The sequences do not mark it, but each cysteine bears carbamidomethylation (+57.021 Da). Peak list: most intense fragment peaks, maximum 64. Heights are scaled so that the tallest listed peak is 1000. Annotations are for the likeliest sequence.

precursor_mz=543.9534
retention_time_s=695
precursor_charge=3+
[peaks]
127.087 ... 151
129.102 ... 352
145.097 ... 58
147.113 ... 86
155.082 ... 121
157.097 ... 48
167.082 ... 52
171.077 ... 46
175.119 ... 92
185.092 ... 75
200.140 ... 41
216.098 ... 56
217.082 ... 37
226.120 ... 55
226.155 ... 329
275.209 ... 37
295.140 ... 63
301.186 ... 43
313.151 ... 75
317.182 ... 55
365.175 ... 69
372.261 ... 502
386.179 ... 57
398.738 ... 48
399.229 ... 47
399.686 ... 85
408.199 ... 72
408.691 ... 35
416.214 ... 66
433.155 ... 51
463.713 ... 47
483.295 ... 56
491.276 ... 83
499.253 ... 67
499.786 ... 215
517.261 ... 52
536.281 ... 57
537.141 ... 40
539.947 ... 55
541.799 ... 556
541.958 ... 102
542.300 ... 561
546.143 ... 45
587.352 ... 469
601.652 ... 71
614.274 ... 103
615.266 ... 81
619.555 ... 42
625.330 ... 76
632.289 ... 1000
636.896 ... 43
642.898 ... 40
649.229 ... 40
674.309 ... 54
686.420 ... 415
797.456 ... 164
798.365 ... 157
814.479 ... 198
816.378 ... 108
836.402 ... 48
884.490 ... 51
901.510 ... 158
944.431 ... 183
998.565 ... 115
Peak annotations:
632.289,b6
372.261,y3
587.352,y5
686.420,y6
129.102,y1-H2O
226.155,int. PK
499.786,y9++
814.479,y7
944.431,b9
797.456,y7-NH3
901.510,y8
798.365,b8-H2O
998.565,y9
816.378,b8
614.274,b6-H2O
147.113,y1
399.686,b8-H2O++
491.276,y9-NH3++
615.266,b6-NH3
185.092,int. PS
313.151,int. PSQ
365.175,b7++
499.253,b5-H2O
416.214,b4
295.140,int. PSQ-H2O
483.295,y4-NH3
216.098,int. SQ
226.120,int. QP
167.082,int. PS-H2O
517.261,b5
433.155,int. TDTD
884.490,y8-NH3
398.738,y7-H2O++
157.097,int. PS-CO
399.229,y7-NH3++
463.713,b9-H2O++
301.186,b3
200.140,b2
275.209,y2
217.082,int. TD
408.691,b8++
Putative peptide: KATDTDPSQVSQPKK (confident, 99%)
PTMs: none
Theoretical neutral mass: 1628.8370 Da
Explained intensity: 71%
Cleavages seen: 12 of 14
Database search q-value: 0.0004
Source protein: EMILIN-2 (Emilin2, Q8K482)
Protein's organism: Mus musculus
Measured neutral mass: 1628.838 Da
Order not fixed by the main ion series: K1-A2, S11-Q12

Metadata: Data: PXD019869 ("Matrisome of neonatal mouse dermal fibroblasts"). The sample derives from Mus musculus. The sample: material: extracellular matrix deposited by neonatal dermal fibroblasts; genotype: Spag17 heterozygous; extract: decellularized matrix, urea solubilized, deglycosylated, Lys-C/trypsin digest. The proteins had been digested by trypsin. For these measurements the instrument was LTQ Orbitrap Velos.